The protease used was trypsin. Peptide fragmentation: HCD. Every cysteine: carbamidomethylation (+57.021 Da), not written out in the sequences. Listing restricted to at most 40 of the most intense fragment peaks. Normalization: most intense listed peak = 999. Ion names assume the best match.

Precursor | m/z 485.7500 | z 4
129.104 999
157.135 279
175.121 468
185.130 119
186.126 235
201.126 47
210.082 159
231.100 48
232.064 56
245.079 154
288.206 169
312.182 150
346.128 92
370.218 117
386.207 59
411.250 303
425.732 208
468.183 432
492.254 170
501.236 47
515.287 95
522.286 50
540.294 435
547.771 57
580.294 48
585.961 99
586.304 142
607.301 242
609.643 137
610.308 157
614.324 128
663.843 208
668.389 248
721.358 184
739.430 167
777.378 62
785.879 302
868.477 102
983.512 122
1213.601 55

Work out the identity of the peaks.
y1 = 175.121 | y2 = 312.182 | y3 = 411.250 | y4 = 540.294 | y5 = 668.389 | y6 = 739.430 | y6(2+) = 370.218 | y7 = 868.477 | y8(2+) = 492.254 | y10 = 1213.601 | y10(2+) = 607.301 | y11(2+) = 663.843 | y12(2+) = 721.358 | y13(2+) = 785.879 | y15(3+) = 585.961 | y16(3+) = 609.643 | b2 = 185.130 | b6 = 614.324 | y4-H2O = 522.286 | y7-H2O(2+) = 425.732 | y9-H2O(2+) = 547.771 | a2 = 157.135 | int. GK = 186.126 | int. TE = 231.100 | int. EN(+0.98) = 245.079 | int. TED = 346.128 | int. AGKE = 386.207

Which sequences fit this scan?
LAGKEN(+0.98)ITEDEAKEVHR (confidence 99%)

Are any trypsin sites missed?
No cut occurred after K4 and K13, so the count is 2.

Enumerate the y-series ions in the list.
y1, y2, y3, y4, y5, y6, y7, y8, y10, y11, y12, y13, y15 and y16.